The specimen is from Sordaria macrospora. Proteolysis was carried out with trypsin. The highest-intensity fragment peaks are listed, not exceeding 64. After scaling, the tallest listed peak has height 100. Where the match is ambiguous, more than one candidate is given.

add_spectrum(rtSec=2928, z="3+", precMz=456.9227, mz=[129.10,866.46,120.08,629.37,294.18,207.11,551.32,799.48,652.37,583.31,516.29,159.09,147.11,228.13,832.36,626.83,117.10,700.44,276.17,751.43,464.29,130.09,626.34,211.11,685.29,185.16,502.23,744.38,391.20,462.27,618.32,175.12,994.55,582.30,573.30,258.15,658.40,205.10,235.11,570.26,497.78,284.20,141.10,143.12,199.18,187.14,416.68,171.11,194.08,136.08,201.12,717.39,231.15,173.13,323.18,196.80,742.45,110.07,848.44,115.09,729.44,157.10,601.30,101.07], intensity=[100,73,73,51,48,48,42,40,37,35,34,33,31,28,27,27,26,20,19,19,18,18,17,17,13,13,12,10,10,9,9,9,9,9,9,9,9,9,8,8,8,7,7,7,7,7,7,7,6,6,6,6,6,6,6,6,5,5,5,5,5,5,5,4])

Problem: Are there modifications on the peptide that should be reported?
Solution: Modifications to report: none.

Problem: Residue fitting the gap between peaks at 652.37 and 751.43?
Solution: Between the peaks lies a gap of 99.06, matching valine (V), for which the residue mass is 99.07.

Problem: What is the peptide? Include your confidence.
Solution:
1. VQFKDVTSGIFK, 0.99

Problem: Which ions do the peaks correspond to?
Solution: 147.11 y1, 294.18 y2, 464.29 y4, 551.32 y5, 652.37 y6, 751.43 y7, 866.46 y8, 994.55 y9, 497.78 y9++, 228.13 b2, 618.32 b5, 717.39 b6, 129.10 y1-H2O, 130.09 y1-NH3, 276.17 y2-H2O, 848.44 y8-H2O, 626.34 y11-H2O++, 626.83 y11-NH3++, 211.11 b2-NH3, 601.30 b5-NH3, 143.12 int. GI-CO, 171.11 int. GI, 173.13 int. VT-CO, 201.12 int. VT, 258.15 int. SGI, 391.20 int. FKD, 101.07 Imm-Q, 120.08 Imm-F

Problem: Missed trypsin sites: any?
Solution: Missed sites: 1, after K4.

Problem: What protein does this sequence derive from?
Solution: Glucose-6-phosphate 1-dehydrogenase (SMACR_04606, A0A8S8ZYY3), residues 354 to 365.

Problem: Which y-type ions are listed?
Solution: y1, y2, y4, y5, y6, y7, y8 and y9.

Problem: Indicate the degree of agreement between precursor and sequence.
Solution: The calculated value is m/z 456.9222, and the resulting error is +1.0 ppm.